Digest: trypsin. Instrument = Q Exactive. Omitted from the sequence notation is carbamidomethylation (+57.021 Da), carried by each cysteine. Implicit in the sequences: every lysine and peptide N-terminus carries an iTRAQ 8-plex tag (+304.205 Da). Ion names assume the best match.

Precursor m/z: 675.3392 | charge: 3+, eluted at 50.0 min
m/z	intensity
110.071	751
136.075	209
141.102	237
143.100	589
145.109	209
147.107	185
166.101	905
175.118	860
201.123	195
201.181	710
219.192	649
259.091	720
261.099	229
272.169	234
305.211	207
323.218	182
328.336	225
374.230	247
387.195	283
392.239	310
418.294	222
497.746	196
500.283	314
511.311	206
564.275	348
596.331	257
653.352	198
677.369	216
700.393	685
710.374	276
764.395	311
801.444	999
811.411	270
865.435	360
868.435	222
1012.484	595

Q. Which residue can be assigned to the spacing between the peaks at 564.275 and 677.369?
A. A gap of 113.094 fits leucine or isoleucine (L/I), residue mass 113.084.

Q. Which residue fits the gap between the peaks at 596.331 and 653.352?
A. The gap equals 57.021 and corresponds to glycine (G), which has a residue mass of 57.021.

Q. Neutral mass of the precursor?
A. With 1.00728 as the proton mass, (m/z − 1.00728) × 3 = 2022.996 Da.

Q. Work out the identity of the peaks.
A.
801.444	y7-CH4SO
175.118	y1
700.393	y6-CH4SO
1012.484	b9
865.435	y7
564.275	y4
764.395	y6
392.239	b1
387.195	y3-CH4SO
710.374	b5
811.411	b6
596.331	b3
868.435	b7
677.369	y5
305.211	cleaved tag
511.311	a2
653.352	b4
497.746	y8-H2O 2+

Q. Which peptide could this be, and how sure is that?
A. SFGGGTGSGFTSLLM(+15.99)ER
Estimated probability: 99%

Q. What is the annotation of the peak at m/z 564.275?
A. Peak at m/z 564.275, assigned y4: the last 4 residues (LMER), charge 1+.